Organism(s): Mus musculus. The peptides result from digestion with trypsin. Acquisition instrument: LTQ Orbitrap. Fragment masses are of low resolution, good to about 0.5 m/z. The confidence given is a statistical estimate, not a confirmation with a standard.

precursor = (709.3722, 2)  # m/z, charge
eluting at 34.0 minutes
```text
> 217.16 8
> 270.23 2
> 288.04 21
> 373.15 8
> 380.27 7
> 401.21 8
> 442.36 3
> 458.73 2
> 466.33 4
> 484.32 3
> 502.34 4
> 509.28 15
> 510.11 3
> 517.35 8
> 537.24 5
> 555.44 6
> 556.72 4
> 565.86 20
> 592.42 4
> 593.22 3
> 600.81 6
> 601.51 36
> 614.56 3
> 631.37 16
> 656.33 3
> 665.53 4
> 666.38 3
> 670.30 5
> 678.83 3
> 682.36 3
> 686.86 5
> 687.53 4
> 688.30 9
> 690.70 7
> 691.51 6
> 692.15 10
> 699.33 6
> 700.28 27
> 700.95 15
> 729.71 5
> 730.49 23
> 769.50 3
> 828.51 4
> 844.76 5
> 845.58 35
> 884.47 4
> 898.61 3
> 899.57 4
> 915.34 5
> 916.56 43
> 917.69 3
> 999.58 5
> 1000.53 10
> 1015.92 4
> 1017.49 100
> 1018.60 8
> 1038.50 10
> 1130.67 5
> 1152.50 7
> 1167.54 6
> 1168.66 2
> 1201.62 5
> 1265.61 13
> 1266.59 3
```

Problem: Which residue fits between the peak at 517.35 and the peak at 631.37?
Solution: Peak-to-peak difference 114.02; matches asparagine (N), residue mass 114.04.

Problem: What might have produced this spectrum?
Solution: SEAITADVNHNLK(+6) [0.99]

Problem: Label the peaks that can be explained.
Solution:
217.16,b2
270.23,b3-H2O
288.04,b3
373.15,a4
380.27,y3
401.21,b4
458.73,y8²⁺
484.32,b5-H2O
502.34,b5
509.28,y9²⁺
517.35,y4
565.86,y10²⁺
601.51,y11²⁺
631.37,y5
670.30,b7-H2O
688.30,b7
700.28,precursor-H2O²⁺
730.49,y6
769.50,b8-H2O
828.51,y7-NH3
845.58,y7
884.47,b9-NH3
899.57,y8-NH3
916.56,y8
917.69,y8 isotope
999.58,y9-H2O
1000.53,y9-NH3
1017.49,y9
1018.60,y9 isotope
1038.50,b10
1130.67,y10
1152.50,b11
1201.62,y11
1265.61,b12
1266.59,b12 isotope

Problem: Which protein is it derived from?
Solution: UDP-N-acetylhexosamine pyrophosphorylase (Uap1, Q91YN5), residues 460 to 472.

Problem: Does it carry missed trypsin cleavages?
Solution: It has none.

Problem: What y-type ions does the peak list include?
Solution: y3, y4, y5, y6, y7, y8, y9, y10 and y11.

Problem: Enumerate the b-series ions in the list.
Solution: b2, b3, b4, b5, b7, b10, b11 and b12.